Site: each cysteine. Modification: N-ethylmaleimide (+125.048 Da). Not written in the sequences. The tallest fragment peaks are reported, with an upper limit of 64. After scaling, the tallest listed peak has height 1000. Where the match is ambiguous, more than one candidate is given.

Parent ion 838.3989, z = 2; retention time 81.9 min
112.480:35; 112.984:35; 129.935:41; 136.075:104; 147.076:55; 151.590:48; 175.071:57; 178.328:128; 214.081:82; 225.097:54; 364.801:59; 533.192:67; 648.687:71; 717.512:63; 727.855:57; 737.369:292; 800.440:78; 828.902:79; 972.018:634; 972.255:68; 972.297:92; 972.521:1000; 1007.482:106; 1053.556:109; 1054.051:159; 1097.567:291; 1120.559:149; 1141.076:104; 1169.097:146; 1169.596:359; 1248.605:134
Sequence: DSPQGALEEFENIAR
Match probability: 0.90
Modifications: none
Molecular formula: C71H110N20O27
Monoisotopic mass: 1674.7849 Da
Error: -1.0 ppm
Share of listed intensity explained: 15%
Bonds covered: 4 of 14
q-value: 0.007
Order not fixed by the main ion series: D1-S2, P3-Q4, G5-A6, E8-R15
Fragment ions: 175.071 = a2 | 737.369 = y13^2 | 1007.482 = y8 | 1120.559 = y9 | 1248.605 = y11

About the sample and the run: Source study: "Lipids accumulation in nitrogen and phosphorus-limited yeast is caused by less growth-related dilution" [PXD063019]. Organisms in this study: Yarrowia lipolytica and Rhodotorula toruloides. Sample conditions: strain: IFO0880; material: cells; method: label-free data-dependent acquisition, Orbitrap Fusion Lumos. The protease used was trypsin. Fragmentation: HCD.